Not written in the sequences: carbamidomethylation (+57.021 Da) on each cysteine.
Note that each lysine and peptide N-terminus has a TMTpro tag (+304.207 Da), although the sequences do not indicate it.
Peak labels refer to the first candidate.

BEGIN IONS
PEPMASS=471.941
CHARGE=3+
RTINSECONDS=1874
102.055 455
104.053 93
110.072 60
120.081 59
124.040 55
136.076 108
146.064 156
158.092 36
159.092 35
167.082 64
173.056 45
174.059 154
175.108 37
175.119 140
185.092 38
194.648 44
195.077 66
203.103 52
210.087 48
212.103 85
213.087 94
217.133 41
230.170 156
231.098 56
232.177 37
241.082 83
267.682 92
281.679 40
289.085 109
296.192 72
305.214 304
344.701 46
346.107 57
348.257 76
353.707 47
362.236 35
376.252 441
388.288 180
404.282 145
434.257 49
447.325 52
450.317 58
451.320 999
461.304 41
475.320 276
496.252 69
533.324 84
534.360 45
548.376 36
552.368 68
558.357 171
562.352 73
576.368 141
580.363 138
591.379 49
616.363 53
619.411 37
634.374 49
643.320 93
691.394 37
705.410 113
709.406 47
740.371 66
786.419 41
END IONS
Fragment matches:
m/z 451.32: y1
m/z 102.06: Imm-E
m/z 376.25: b1
m/z 305.21: whole tag
m/z 475.32: b2
m/z 558.36: b3-H2O
m/z 576.37: b3
m/z 580.36: y2
m/z 705.41: b4
m/z 348.26: a1
m/z 562.35: y2-H2O
m/z 447.33: a2
m/z 709.41: y3
m/z 281.68: y2-H2O 2+
m/z 691.39: y3-H2O
m/z 548.38: a3
First choice: AVTEEEK [98%]
Calculated mass: 1412.8008 Da | Explained intensity: 50% | Neutral mass: 1412.801 Da | Order not fixed by the main ion series: none

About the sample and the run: Organism(s): Arabidopsis thaliana. The sample: material: seedlings; medium: MS solid medium. Cleavage enzyme: trypsin. Tandem mass spectra were obtained on Q Exactive HF by means of HCD fragmentation.